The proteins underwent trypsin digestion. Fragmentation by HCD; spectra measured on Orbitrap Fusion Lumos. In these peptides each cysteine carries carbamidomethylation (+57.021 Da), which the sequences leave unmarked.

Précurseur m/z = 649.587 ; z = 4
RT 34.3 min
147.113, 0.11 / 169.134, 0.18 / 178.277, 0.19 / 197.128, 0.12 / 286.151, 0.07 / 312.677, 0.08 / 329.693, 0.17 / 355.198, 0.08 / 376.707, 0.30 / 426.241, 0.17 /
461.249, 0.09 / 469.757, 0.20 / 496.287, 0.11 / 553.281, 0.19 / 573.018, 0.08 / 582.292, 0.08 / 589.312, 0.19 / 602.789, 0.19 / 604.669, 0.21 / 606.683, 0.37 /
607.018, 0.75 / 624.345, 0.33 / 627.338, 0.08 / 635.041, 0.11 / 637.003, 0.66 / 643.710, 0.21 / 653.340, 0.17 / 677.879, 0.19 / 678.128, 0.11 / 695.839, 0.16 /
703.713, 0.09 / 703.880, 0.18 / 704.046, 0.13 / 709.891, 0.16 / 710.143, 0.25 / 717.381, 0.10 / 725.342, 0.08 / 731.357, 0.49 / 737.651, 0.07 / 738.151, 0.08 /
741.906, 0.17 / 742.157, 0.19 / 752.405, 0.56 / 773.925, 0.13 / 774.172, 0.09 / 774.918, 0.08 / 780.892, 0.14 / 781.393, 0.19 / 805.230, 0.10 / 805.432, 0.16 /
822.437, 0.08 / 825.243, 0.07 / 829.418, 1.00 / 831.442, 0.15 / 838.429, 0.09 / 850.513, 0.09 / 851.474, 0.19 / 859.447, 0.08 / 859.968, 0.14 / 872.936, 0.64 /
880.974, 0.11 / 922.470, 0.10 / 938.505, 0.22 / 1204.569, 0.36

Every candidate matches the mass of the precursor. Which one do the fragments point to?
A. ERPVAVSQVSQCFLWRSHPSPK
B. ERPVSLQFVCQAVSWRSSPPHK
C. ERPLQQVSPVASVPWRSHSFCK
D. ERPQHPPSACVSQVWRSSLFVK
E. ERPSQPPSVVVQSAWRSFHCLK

It is C, ERPLQQVSPVASVPWRSHSFCK. Matches among the b and y ions: 2 for A, 2 for B, 21 for C, 3 for D and 2 for E.

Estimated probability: 99%
Fragment assignments:
147.11 → y1+
169.13 → int. PV-CO
197.13 → int. PV
286.15 → b2+
312.68 → b5++
355.20 → int. SPVA
376.71 → b6++
426.24 → b7++
461.25 → b8-NH3++
469.76 → b8++
496.29 → b4+
553.28 → y14+++
582.29 → y15+++
602.79 → y9++
624.35 → b5+
695.84 → y11++
731.36 → y12++
752.41 → b6+
780.89 → y13++
781.39 → y13++ M+1
829.42 → y14++
851.47 → b7+
872.94 → y15++
922.47 → y16++
938.51 → b8+
1204.57 → y9+